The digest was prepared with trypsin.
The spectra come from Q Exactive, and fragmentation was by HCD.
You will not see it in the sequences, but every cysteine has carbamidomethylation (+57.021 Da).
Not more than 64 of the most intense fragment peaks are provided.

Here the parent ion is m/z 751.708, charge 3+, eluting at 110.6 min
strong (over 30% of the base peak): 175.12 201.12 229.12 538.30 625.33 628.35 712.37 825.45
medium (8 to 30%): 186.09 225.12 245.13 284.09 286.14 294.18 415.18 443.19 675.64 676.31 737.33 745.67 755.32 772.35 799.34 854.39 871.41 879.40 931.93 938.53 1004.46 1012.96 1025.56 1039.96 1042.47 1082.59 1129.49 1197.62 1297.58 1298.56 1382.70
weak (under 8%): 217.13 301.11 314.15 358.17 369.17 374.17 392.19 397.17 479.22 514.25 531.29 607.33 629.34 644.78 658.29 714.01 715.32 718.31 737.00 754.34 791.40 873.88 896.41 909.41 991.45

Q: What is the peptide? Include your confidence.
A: VEGEVNSGVGQDGSLLSSPFFK (prob. 99%)

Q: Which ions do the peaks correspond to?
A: int GQ = 186.09 | a2+ = 201.12 | int PF-CO = 217.13 | b2+ = 229.12 | int PF = 245.13 | b3+ = 286.14 | y2+ = 294.18 | int GQD = 301.11 | int VNSG = 358.17 | b4-H2O+ = 397.17 | b4+ = 415.18 | b5+ = 514.25 | y4+ = 538.30 | y5-H2O+ = 607.33 | y5+ = 625.33 | y6+ = 712.37 | b7+ = 715.32 | b8-H2O+ = 754.34 | b8-NH3+ = 755.32 | b8+ = 772.35 | y7+ = 825.45 | b9-NH3+ = 854.39 | b9+ = 871.41 | y8+ = 938.53 | y9+ = 1025.56 | y10+ = 1082.59 | y11+ = 1197.62 | b14-H2O+ = 1297.58 | b14-NH3+ = 1298.56 | y13+ = 1382.70